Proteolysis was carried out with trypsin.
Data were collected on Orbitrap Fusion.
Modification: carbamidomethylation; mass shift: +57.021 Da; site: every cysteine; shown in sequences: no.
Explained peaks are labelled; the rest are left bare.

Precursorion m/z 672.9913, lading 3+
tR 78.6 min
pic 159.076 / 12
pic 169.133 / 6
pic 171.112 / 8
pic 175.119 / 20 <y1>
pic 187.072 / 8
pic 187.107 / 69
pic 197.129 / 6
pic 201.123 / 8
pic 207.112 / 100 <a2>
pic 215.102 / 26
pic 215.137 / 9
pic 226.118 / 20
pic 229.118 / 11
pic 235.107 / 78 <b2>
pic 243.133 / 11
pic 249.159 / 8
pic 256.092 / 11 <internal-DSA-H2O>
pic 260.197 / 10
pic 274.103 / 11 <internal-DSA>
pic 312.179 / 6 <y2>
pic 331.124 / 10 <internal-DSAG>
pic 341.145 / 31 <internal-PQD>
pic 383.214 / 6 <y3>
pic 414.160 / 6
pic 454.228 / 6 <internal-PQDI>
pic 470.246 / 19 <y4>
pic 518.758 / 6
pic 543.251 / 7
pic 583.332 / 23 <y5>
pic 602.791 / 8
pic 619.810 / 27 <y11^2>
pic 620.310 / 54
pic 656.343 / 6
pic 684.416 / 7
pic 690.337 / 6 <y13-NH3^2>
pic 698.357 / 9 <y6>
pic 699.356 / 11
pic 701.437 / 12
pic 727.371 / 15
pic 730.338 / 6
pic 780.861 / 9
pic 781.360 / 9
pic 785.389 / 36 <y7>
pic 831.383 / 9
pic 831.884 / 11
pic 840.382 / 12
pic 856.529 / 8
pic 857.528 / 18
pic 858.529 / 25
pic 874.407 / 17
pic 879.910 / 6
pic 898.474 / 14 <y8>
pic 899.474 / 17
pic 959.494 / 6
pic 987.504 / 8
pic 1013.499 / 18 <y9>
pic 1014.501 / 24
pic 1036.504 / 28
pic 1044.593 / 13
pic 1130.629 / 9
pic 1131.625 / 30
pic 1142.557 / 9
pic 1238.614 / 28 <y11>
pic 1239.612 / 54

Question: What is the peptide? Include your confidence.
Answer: AYLDSAGTPQDISDISAHR
Certainty: 0.99

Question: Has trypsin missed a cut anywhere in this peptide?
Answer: No site was missed.

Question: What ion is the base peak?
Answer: It is a2 at m/z 207.112: the first 2 residues (AY), charge 1+, minus CO.